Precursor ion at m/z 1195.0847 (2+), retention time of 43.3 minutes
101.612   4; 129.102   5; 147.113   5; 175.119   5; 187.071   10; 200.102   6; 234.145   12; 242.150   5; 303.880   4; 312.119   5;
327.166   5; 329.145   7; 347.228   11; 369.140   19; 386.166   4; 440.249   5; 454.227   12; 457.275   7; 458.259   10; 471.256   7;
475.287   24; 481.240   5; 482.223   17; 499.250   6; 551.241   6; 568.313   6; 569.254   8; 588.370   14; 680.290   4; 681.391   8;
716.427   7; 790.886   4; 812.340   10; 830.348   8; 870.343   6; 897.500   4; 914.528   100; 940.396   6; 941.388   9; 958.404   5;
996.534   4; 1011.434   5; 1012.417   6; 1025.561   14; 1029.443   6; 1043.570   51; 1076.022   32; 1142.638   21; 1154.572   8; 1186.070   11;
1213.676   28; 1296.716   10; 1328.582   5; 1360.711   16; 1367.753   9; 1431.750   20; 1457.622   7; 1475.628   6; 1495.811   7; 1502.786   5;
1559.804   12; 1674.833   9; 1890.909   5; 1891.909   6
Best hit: QAEGLSEDGAAM(ox)AVEPTQIQLSK (confidence 99%)
Modifications: oxidation on M12
Theoretical neutral mass: 2388.1479 Da
Precursor mass error: +2.9 ppm
Share of listed intensity explained: 87%
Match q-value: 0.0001
Protein: Dystrophin (DMD, P11532)
Protein positions: 1932-1954
Measured neutral mass: 2388.155 Da
What each peak is:
ion	m/z
y(1)-H2O	129.10
y(1)	147.11
internal-EG	187.07
b(2)	200.10
y(2)	234.15
internal-QI	242.15
b(3)-NH3	312.12
internal-PTQ	327.17
b(3)	329.15
y(3)	347.23
b(4)-NH3	369.14
b(4)	386.17
internal-PTQI	440.25
y(4)-H2O	457.28
y(4)-NH3	458.26
a(5)	471.26
y(4)	475.29
b(5)-H2O	481.24
b(5)-NH3	482.22
b(5)	499.25
b(6)-NH3	569.25
y(5)	588.37
internal-PTQIQL	681.39
y(6)	716.43
b(8)-H2O	812.34
b(8)	830.35
b(9)-NH3	870.34
y(8)-NH3	897.50
y(8)	914.53
b(10)-H2O	940.40
b(10)-NH3	941.39
b(10)	958.40
b(11)-H2O	1011.43
b(11)-NH3	1012.42
y(9)-H2O	1025.56
b(11)	1029.44
y(9)	1043.57
y(10)	1142.64
p-H2O^2	1186.07
y(11)	1213.68
y(12)-CH4SO	1296.72
b(14)-H2O	1328.58
y(12)	1360.71
y(13)-CH4SO	1367.75
y(13)	1431.75
b(15)-H2O	1457.62
b(15)	1475.63
y(15)-CH4SO	1495.81
y(14)	1502.79
y(15)	1559.80
y(16)	1674.83
y(18)	1890.91
y(18)+i	1891.91

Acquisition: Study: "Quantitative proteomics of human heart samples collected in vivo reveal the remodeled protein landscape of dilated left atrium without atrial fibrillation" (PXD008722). The biological source of the sample is Homo sapiens. The sample: material: right atrium biopsy; clinical group: mitral valve regurgitation; fraction: 12. Enzyme used for proteolysis: trypsin. Fragment spectra were generated by HCD and measured on Q Exactive.